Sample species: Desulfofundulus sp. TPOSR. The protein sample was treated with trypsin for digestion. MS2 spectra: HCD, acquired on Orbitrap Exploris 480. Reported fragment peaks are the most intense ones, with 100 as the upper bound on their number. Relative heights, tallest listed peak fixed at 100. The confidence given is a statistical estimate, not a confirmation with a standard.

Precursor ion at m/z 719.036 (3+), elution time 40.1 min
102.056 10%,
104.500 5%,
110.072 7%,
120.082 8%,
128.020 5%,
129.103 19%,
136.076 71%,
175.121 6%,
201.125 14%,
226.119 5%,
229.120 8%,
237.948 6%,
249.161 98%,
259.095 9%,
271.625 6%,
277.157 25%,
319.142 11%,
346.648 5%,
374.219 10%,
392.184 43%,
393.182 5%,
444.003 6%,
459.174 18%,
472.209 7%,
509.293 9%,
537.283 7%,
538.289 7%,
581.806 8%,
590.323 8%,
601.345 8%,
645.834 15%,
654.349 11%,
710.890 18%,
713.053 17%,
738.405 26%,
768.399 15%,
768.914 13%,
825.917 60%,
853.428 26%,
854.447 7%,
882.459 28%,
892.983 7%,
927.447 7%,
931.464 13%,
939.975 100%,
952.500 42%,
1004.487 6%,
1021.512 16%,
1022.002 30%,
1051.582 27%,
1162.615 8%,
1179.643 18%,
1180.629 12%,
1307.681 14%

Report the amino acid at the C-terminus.
Arginine (R)

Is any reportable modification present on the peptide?
No modification to report.

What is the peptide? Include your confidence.
1. LYDIDDLQQVVDHNLAQR, 99%

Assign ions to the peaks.
175.121: y(1)
374.219: y(3)
601.345: y(5)
738.405: y(6)
853.428: y(7)
952.500: y(8)
1051.582: y(9)
1179.643: y(10)
590.323: y(10)²⁺
1307.681: y(11)
654.349: y(11)²⁺
710.890: y(12)²⁺
768.399: y(13)²⁺
825.917: y(14)²⁺
882.459: y(15)²⁺
939.975: y(16)²⁺
1021.512: y(17)²⁺
277.157: b(2)
392.184: b(3)
1162.615: y(10)-NH3
581.806: y(10)-NH3²⁺
645.834: y(11)-NH3²⁺
931.464: y(16)-NH3²⁺
249.161: a(2)
201.125: int. DI-CO
229.120: int. DI
459.174: int. DIDD
472.209: int. DDLQ
110.072: immonium H
136.076: immonium Y